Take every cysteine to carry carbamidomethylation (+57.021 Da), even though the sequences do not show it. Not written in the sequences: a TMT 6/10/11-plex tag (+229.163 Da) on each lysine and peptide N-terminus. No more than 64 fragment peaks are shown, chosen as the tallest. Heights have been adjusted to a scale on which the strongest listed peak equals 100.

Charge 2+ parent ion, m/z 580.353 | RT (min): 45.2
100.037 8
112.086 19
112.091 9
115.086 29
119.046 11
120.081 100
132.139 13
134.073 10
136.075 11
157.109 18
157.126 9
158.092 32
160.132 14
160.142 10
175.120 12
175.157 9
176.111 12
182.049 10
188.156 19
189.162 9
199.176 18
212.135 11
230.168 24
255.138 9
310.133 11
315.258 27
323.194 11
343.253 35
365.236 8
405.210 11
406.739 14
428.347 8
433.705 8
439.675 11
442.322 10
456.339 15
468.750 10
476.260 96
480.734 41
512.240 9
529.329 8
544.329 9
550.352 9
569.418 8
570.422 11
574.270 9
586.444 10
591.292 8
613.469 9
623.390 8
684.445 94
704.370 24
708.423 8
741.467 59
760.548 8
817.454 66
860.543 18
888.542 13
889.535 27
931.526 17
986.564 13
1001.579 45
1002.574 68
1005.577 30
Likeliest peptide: ILIDGFPR
Match probability: 0.50
Other candidates: IIIDGFPR, probability 0.50
Precursor neutral mass: 1158.691 Da
Interpreted peaks (best match): 175.120 (y1), 476.260 (y4), 591.292 (y5), 704.370 (y6), 817.454 (y7), 343.253 (b1), 456.339 (b2), 569.418 (b3), 684.445 (b4), 741.467 (b5), 888.542 (b6), 157.109 (y1-H2O), 158.092 (y1-NH3), 574.270 (y5-NH3), 315.258 (a1), 428.347 (a2), 860.543 (a6), 112.086 (Imm-R-NH3), 120.081 (Imm-F), 230.168 (tag ion)

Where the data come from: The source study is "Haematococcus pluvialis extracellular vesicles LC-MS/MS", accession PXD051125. EVs isolated from culture medium; proteins extracted with an exosome protein kit, reduced with DTT, alkylated with iodoacetamide, trypsin digested, C18 desalted, TMT labelled, HPLC fractionated, LC-MS/MS, MaxQuant. Sample conditions: organism: Haematococcus pluvialis; material: extracellular vesicles from culture medium; treatment: high light (350 µmol/m2/s) and sodium acetate (45 mM) stress; extract: exosome protein extraction kit, tryptic peptides; method: TMT labelling, HPLC fractionation, LC-MS/MS. Proteins were proteolysed with trypsin.